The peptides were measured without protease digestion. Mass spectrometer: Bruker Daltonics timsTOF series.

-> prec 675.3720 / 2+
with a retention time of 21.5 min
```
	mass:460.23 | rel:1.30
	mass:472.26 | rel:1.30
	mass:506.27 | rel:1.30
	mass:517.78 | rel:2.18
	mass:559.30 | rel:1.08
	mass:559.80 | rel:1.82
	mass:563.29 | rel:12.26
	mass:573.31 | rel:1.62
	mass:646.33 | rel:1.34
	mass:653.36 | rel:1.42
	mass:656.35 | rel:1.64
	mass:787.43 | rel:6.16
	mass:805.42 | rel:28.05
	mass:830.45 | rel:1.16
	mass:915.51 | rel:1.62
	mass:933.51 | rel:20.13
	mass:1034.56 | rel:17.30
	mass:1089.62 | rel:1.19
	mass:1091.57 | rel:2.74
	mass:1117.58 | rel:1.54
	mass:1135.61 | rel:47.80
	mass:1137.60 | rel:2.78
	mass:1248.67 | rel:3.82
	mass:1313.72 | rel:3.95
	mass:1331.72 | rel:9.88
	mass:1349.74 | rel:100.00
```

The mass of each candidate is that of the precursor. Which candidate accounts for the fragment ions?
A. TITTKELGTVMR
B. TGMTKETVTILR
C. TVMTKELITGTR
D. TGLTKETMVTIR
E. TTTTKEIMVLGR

Answer: A

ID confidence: high, 99%
Ion assignments: 1349.74 = prec | 1135.61 = y10 | 805.42 = y7 | 933.51 = y8 | 1034.56 = y9 | 563.29 = y5 | 787.43 = b7 | 1248.67 = y11 | 517.78 = y9++ | 559.80 = y10-NH3++ | 656.35 = b6-H2O | 915.51 = y8-H2O | 1117.58 = y10-H2O | 506.27 = y4 | 460.23 = internal TTKE | 559.30 = y10-H2O++